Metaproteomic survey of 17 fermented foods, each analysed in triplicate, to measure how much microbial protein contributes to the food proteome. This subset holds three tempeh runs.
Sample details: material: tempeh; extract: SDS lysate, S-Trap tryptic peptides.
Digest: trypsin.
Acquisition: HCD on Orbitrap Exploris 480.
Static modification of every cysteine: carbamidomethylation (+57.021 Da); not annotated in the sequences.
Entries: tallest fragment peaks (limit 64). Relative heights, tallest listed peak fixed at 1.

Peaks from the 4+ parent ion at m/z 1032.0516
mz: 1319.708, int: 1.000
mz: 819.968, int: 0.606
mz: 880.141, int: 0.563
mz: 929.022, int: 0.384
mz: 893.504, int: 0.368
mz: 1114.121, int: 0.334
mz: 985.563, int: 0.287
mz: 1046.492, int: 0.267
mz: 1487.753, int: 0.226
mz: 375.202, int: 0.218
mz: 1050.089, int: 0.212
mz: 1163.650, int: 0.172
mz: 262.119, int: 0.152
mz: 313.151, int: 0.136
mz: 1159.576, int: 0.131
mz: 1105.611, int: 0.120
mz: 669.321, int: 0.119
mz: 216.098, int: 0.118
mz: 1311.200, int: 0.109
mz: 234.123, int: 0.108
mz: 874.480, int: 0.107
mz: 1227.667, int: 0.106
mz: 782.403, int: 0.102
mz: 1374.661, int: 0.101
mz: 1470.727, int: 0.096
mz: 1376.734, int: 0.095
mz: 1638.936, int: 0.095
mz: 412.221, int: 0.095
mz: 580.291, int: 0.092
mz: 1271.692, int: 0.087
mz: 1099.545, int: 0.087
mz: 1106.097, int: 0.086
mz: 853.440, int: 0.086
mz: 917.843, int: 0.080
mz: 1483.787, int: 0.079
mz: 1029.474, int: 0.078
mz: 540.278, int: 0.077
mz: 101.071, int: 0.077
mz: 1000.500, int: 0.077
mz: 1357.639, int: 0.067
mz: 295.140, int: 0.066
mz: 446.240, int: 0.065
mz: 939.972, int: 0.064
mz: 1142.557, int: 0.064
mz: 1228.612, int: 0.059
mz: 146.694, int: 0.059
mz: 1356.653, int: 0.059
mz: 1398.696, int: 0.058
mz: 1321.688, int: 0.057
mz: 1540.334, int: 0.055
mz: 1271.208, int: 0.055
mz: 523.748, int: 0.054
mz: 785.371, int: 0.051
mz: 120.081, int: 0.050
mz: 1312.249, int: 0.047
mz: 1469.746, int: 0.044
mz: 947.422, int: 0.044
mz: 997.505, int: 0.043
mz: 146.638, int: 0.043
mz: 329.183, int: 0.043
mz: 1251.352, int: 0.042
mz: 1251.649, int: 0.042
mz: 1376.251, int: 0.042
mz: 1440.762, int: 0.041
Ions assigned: 1638.936 = y15 | 819.968 = y15++ | 893.504 = y16++ | 929.022 = y17++ | 985.563 = y18++ | 1050.089 = y19++ | 1114.121 = y20++ | 1163.650 = y21++ | 1227.667 = y22++ | 1271.208 = y23++ | 1319.708 = y24++ | 880.141 = y24+++ | 1376.251 = y25++ | 917.843 = y25+++ | 1540.334 = y28++ | 262.119 = b2 | 375.202 = b3 | 446.240 = b4 | 947.422 = b9 | 1046.492 = b10 | 1159.576 = b11 | 1374.661 = b13 | 1487.753 = b14 | 1105.611 = y20-NH3++ | 1311.200 = y24-NH3++ | 1029.474 = b10-NH3 | 1142.557 = b11-NH3 | 1356.653 = b13-H2O | 1357.639 = b13-NH3 | 1469.746 = b14-H2O | 1470.727 = b14-NH3 | 234.123 = a2 | 216.098 = int(SQ) | 295.140 = int(PSQ-H2O) | 313.151 = int(PSQ) | 329.183 = int(ISQ) | 412.221 = int(PSQV) | 540.278 = int(PSQVQ) | 669.321 = int(PSQVQE) | 101.071 = imm Q | 120.081 = imm F
Proposed peptide: NFLAGSQDNVISQIPSQVQELAFPGSAQAVEKLLKNQR
Chance of being right: 90%
Modified residues: none
Calculated monoisotopic mass: 4124.1655 Da
Cleavages seen: 17 of 37
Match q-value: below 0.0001
Order not shown by the fragments: N1-F2, G5-N9, S12-Q13, P24-R38